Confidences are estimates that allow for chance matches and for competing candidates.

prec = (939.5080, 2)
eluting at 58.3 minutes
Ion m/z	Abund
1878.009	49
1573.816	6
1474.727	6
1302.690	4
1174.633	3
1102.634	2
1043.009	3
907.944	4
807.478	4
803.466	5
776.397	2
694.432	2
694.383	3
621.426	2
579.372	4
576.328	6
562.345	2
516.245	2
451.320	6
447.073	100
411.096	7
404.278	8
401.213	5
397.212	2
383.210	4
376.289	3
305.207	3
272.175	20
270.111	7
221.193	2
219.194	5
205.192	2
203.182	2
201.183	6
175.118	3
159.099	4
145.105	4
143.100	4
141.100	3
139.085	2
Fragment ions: 175.12 y1, 272.18 y2, 376.29 a1, 383.21 y3-H2O, 401.21 y3, 404.28 b1, 516.25 y4, 576.33 b3, 776.40 y6, 803.47 b5, 1102.63 b7, 1174.63 y9, 1302.69 y10, 1474.73 y12, 1878.01 p
Peptide: [iTRAQ8plex]-VGDQVWLFIDEPR
P(correct): 0.99
PTMs: an iTRAQ 8-plex tag on the N-terminus | Elemental formula: C80[13C]7H132N21[15N]O24 | Error: +1.3 ppm | Matched intensity: 40% | Bond coverage: 9 of 12 | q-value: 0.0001 | Measured neutral mass: 1877.001 Da | Order not shown by the fragments: G2-D3, W6-L7, F8-I9

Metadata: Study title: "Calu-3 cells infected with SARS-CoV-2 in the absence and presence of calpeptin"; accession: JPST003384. Species of origin: Homo sapiens. The study examines how the proteome of the human lung adenocarcinoma cell line Calu-3 changes on SARS-CoV-2 infection. Infection was done with and without calpeptin, a cysteine protease inhibitor that acts on the viral protease Mpro and on host cathepsin L and calpain. Each sample was fractionated, apparently by cation exchange, and the fractions were analysed by LC-MS/MS. Conditions of this sample: strain: Calu-3; material: cells. Protease for the digest: trypsin. Tandem mass spectra were obtained on TripleTOF 5600.